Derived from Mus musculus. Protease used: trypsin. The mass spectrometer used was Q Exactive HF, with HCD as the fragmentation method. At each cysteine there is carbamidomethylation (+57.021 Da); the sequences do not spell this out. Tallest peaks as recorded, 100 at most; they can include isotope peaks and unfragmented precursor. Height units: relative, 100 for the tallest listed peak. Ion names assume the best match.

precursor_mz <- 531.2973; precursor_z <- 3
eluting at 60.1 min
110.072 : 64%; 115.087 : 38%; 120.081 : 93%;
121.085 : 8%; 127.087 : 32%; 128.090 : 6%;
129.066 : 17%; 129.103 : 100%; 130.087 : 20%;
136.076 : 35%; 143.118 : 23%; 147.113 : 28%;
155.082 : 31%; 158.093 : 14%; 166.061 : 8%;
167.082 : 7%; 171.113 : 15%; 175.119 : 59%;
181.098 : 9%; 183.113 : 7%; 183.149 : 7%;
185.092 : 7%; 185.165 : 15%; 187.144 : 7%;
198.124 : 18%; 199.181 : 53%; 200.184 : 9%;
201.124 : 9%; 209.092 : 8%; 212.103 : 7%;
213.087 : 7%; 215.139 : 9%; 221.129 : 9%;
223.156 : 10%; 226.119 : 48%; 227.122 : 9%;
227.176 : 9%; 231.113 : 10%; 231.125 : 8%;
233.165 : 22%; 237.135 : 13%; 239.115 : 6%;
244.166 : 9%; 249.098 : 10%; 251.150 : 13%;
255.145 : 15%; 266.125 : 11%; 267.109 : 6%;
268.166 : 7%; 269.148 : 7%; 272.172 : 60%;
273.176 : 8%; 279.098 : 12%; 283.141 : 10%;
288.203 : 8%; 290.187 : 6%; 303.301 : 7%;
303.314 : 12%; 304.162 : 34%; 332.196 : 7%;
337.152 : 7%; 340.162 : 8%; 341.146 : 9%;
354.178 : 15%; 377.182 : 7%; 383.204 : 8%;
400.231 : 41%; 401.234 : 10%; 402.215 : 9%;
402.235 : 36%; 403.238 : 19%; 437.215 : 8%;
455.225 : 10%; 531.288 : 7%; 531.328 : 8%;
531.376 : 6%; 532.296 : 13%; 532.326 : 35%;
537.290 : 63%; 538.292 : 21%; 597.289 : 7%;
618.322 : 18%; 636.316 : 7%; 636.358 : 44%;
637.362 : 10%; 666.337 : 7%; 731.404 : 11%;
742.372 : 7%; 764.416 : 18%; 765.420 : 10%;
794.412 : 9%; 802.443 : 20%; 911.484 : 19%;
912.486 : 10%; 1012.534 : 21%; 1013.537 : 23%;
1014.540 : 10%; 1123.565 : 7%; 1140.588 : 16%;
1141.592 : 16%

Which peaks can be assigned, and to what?
175.12 = y1, 272.17 = y2, 400.23 = y3, 537.29 = y4, 269.15 = y4 2+, 636.36 = y5, 764.42 = y6, 911.48 = y7, 1012.53 = y8, 1140.59 = y9, 227.18 = b2, 158.09 = y1-NH3, 255.15 = y2-NH3, 383.20 = y3-NH3, 1123.57 = y9-NH3, 199.18 = a2, 354.18 = internal-PQQ, 377.18 = internal-QTF, 455.23 = internal-PQQT, 110.07 = imm H, 120.08 = imm F, 121.09 = imm F isotope, 200.18 = a2 isotope, 273.18 = y2 isotope, 401.23 = y3 isotope, 538.29 = y4 isotope, 637.36 = y5 isotope, 765.42 = y6 isotope, 912.49 = y7 isotope, 1013.54 = y8 isotope, 1014.54 = y8 2nd isotope, 1141.59 = y9 isotope

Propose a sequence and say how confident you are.
LLPQQTFQVHQPR, confident

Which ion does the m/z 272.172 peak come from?
The peak at m/z 272.172 is assigned to y2, which represents the last 2 residues (PR), charge 1+.

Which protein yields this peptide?
Parkin coregulated gene protein homolog (Pacrg, Q9DAK2), residues 7 to 19.

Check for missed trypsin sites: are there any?
Zero.

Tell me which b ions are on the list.
b2.